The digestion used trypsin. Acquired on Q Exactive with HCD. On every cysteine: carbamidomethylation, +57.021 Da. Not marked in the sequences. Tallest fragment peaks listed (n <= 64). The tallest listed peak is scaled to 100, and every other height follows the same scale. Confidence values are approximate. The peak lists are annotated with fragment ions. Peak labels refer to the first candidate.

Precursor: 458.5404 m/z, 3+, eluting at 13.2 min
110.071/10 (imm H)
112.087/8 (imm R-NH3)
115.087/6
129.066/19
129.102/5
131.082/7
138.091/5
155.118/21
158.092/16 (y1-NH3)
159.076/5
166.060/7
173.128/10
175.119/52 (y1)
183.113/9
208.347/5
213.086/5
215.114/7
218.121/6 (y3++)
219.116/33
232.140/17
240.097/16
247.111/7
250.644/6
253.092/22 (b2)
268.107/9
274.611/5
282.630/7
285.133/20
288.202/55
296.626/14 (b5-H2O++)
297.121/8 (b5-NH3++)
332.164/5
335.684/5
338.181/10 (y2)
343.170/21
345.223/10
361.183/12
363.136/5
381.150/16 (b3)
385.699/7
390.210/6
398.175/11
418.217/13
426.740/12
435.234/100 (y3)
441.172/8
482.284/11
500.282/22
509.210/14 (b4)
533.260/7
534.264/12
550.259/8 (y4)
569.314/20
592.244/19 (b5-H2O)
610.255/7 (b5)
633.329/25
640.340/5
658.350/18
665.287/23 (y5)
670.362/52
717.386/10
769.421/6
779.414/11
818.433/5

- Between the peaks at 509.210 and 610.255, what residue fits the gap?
  Observed 101.045, residue mass 101.048, matched to threonine (T).

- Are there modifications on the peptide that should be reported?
  No, none.

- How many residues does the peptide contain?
  Its length is 11 residues.

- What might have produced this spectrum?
  - DHQQTVDDPYR | high, 99%

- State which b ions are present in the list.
  b2, b3, b4 and b5.

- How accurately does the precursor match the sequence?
  The m/z calculates to 458.5409, so the error is -1.0 ppm.

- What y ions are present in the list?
  y1, y2, y3, y4 and y5.